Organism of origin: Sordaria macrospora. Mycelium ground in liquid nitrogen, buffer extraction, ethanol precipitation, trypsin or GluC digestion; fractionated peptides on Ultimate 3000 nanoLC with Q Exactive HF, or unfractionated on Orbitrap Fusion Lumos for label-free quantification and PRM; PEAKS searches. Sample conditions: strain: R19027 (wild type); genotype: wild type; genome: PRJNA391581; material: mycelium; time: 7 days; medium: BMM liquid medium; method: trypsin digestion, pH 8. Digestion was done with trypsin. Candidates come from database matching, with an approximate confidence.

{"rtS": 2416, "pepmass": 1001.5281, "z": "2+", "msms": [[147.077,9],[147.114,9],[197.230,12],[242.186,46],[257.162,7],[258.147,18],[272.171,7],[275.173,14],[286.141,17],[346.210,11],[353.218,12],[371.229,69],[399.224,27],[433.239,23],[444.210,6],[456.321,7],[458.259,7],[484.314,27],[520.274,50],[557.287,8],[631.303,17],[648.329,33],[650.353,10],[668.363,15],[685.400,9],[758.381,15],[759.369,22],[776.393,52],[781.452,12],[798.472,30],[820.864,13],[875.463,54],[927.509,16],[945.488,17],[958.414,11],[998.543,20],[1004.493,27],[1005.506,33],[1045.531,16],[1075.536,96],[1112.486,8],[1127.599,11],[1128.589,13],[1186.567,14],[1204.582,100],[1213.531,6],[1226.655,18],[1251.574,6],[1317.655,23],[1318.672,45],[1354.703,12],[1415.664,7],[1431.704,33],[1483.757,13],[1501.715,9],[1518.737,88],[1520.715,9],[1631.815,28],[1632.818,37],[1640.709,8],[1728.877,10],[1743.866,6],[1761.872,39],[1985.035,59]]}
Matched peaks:
147.11 → y1
242.19 → b2
257.16 → y2-H2O
258.15 → y2-NH3
275.17 → y2
346.21 → y3
353.22 → b3-H2O
371.23 → b3
433.24 → y4
444.21 → EISN internal
456.32 → a4
458.26 → KEIS internal
484.31 → b4
520.27 → y5
631.30 → y6-NH3
648.33 → y6
668.36 → b6-NH3
685.40 → b6
758.38 → y7-H2O
759.37 → y7-NH3
776.39 → y7
781.45 → b7-NH3
798.47 → b7
875.46 → y8
927.51 → b8
998.54 → b9
1004.49 → y9
1075.54 → y10
1127.60 → b10
1186.57 → y11-H2O
1204.58 → y11
1226.66 → b11
1317.66 → y12
1354.70 → b12
1431.70 → y13
1501.72 → y14-NH3
1518.74 → y14
1631.82 → y15
1632.82 → y15 isotope
1743.87 → y16-NH3
Best hit: LKEISNLEAEVQQSSAQK (prob. 99%)
PTMs: none; Calculated monoisotopic mass: 2001.0378 Da; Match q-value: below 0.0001; From protein: Structural maintenance of chromosomes protein (SMACR_04013, A0A8S8ZMK8); Protein positions: 941-958